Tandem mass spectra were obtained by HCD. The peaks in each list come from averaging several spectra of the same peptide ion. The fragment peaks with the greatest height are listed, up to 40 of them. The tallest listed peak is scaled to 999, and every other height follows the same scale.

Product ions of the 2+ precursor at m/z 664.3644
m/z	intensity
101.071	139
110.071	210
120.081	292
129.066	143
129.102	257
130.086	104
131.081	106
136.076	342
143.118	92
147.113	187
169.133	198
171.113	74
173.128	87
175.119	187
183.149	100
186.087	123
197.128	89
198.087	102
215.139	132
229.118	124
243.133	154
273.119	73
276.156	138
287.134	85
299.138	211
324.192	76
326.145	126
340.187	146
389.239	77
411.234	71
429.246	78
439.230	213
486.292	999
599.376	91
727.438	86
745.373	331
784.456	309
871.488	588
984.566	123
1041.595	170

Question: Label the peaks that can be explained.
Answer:
- 486.292: y4
- 871.488: y9
- 784.456: y8
- 129.102: y1-18
- 439.230: b6-18
- 147.113: y1
- 1041.595: y11
- 243.133: int. LE
- 340.187: int. PLE
- 129.066: b2
- 101.071: a2
- 276.156: y2
- 215.139: int. LE-28
- 326.145: b5-18
- 984.566: y10
- 186.087: b3
- 130.086: y1-17
- 143.118: int. GL-28
- 599.376: y5
- 727.438: y7
- 287.134: b4
- 389.239: y3
- 171.113: int. GL
- 273.119: int. SGGA

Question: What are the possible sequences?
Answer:
* GAGTGLSGGALPLEK | 0.99

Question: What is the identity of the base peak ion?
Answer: The peak at m/z 486.292 is the ion y4, which here means the last 4 residues (PLEK), charge 1+.

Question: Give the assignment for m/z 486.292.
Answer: m/z 486.292 represents y4, namely the last 4 residues (PLEK), charge 1+.

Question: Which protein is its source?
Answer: Glycolate oxidase subunit GlcD (glcD, P0AEP9), residues 86 to 100.

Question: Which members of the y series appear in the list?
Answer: y1, y2, y3, y4, y5, y7, y8, y9, y10 and y11.